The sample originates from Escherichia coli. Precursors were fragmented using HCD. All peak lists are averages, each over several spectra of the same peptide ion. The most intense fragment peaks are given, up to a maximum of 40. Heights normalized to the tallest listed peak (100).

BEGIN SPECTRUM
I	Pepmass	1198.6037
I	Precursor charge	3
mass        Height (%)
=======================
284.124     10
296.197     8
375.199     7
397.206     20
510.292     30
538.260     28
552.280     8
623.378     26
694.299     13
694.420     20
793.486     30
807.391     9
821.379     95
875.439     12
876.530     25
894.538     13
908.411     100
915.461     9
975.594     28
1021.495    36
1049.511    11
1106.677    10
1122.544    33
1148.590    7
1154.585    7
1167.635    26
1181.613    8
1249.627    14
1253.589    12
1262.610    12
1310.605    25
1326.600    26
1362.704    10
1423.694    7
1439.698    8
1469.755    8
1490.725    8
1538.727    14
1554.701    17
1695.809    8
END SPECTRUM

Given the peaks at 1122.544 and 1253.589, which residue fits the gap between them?
The interval measures 131.045 and matches methionine (M), residue mass 131.040.

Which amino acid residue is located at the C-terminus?
R, that is, arginine.

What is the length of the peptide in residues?
Its length is 34 residues.

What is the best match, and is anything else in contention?
DAPLLIAVTVLTSM[+15.9949]EASDLVDLGMTLSPADYAER (confidence 95%); else DAPLLIAVTVLTSMEASDLVDLGM[+15.9949]TLSPADYAER (confidence 5%)

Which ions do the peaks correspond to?
b3	284.124
y3	375.199
b4	397.206
b5	510.292
y4	538.260
b6	623.378
b7	694.420
b8	793.486
y7	821.379
b9-H2O	876.530
b9	894.538
y8	908.411
b10-H2O	975.594
y9	1021.495
b11	1106.677
y10	1122.544
y11	1253.589
y12	1310.605
y13	1423.694
y14	1538.727

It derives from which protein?
Orotidine 5'-phosphate decarboxylase (pyrF, P08244), residues 120 to 153.

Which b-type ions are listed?
b3, b4, b5, b6, b7, b8, b9 and b11.

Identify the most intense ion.
The peak at m/z 908.411 belongs to y8, i.e. the last 8 residues (SPADYAER), charge 1+.

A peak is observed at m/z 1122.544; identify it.
m/z 1122.544 represents y10, namely the last 10 residues (TLSPADYAER), charge 1+.